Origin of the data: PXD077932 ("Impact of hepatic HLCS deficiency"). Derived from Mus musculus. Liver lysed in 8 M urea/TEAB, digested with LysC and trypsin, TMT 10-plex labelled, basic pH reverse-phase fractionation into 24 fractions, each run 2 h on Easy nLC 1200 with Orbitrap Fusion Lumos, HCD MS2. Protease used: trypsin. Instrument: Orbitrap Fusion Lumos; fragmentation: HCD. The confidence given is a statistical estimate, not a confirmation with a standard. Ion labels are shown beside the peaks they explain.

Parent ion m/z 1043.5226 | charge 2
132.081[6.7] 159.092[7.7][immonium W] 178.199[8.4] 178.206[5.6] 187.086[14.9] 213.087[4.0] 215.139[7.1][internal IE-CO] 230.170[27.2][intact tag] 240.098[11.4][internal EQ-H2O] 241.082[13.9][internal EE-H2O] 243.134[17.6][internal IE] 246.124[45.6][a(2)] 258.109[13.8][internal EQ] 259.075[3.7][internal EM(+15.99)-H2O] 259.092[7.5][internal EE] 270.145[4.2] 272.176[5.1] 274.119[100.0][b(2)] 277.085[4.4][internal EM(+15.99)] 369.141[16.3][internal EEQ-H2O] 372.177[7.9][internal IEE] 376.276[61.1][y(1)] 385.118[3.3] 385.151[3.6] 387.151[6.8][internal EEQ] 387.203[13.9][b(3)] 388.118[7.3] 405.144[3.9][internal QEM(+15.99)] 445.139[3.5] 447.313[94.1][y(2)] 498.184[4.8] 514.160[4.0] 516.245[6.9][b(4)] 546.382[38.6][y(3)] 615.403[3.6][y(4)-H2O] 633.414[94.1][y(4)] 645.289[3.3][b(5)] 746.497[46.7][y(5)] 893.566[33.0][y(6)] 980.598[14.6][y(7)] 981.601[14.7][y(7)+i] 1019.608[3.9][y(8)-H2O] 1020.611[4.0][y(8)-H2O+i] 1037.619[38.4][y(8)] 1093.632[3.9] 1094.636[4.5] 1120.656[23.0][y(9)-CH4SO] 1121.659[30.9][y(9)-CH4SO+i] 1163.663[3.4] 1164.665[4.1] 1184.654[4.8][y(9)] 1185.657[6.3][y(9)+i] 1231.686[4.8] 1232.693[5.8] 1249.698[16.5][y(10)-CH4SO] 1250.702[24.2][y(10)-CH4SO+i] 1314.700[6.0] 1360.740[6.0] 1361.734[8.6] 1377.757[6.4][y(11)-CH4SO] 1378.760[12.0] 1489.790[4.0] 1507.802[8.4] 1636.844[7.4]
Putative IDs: {"SWIEEQEM(+15.99)GSFLSVAK(+229.16)": 0.99}
Elemental formula: C90[13C]4H145N20[15N]O30S
Theoretical neutral mass: 2085.0291 Da
Precursor error: +0.7 ppm
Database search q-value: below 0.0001
Observed mass: 2085.031 Da
Residues whose order the peaks leave open: S1-W2, Q6-E7